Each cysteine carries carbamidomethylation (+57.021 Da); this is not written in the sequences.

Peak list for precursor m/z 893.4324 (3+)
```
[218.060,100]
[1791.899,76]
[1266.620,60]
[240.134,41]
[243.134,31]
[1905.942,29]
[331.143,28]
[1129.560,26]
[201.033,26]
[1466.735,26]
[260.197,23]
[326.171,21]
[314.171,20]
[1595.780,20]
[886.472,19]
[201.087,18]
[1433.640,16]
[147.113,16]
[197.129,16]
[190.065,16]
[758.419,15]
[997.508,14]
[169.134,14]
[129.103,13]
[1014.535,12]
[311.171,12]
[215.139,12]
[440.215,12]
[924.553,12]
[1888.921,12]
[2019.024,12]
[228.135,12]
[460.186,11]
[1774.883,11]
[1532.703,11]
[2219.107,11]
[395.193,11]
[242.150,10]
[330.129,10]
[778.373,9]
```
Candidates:
1. GCLEAEINPVESIHDQGAGGNGNVLK, 0.99
Mods: only the fixed ones | Theoretical neutral mass: 2677.2766 Da | Backbone bonds with an ion: 15 of 25 | Stretches of unproven order: G1-C2, A5-E6, P9-V10, S12-I13, G17-A18, G19-V24
Fragment ions:
129.103,y1-H2O
147.113,y1
169.134,internal PV-CO
190.065,a2
197.129,internal PV
201.087,internal EA
215.139,internal LE-CO
218.060,b2
228.135,internal IN
243.134,internal LE
260.197,y2
311.171,internal NPV
314.171,internal LEA
326.171,internal PVE
330.129,internal EAE
331.143,b3
440.215,internal NPVE
460.186,b4
758.419,y8
886.472,y10
997.508,y11-NH3
1014.535,y11
1129.560,y12
1266.620,y13
1466.735,y15
1532.703,b14-NH3
1595.780,y16
1774.883,y18-NH3
1791.899,y18
1888.921,y19-NH3
1905.942,y19
2019.024,y20
2219.107,y22

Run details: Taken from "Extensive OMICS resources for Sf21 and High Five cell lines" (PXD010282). The study covers Spodoptera frugiperda and Trichoplusia ni. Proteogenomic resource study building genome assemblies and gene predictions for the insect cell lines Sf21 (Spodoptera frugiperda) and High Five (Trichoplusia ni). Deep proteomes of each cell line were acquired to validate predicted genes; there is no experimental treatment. Conditions of this sample: strain: Sf21; material: cells; extract: tryptic peptides, high pH reversed-phase prefractionated; method: MaxQuant Andromeda peak list, HCD FTMS. Digestion enzyme: trypsin. Charge deconvolution was applied to those fragments whose charge was readable.